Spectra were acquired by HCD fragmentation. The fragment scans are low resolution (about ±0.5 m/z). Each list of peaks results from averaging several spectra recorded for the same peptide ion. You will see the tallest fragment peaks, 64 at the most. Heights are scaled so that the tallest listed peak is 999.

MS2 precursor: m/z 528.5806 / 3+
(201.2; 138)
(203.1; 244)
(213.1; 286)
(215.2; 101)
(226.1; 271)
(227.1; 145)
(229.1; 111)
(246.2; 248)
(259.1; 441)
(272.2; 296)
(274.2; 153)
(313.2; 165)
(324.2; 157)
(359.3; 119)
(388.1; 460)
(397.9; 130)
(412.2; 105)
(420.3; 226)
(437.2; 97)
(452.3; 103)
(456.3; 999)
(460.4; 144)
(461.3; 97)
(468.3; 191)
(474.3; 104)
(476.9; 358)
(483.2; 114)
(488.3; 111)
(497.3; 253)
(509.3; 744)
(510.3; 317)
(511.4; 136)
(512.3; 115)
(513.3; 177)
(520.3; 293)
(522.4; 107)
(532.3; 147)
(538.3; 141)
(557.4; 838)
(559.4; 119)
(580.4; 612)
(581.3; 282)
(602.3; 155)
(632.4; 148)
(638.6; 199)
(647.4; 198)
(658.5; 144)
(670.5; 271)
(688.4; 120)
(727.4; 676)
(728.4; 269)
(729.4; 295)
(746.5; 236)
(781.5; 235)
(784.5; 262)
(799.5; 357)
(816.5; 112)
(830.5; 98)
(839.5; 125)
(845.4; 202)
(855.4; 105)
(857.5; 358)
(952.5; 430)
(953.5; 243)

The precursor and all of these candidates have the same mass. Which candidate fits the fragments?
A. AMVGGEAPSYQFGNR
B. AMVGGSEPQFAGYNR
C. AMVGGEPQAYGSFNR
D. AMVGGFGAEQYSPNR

Result: B, AMVGGSEPQFAGYNR.

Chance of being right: 0.99
Fragment matches: 203.1 is b2+ | 274.2 is a3+ | 359.3 is b4+ | 452.3 is y3+ | 476.9 is y8++ | 509.3 is y4+ | 510.3 is y4+ 13C | 538.3 is b11++ | 580.4 is y5+ | 581.3 is y5+ 13C | 632.4 is b7+ | 727.4 is y6+ | 728.4 is y6+ 13C | 729.4 is b8+ | 839.5 is b9-H2O+ | 855.4 is y7+ | 857.5 is b9+ | 952.5 is y8+ | 953.5 is y8+ 13C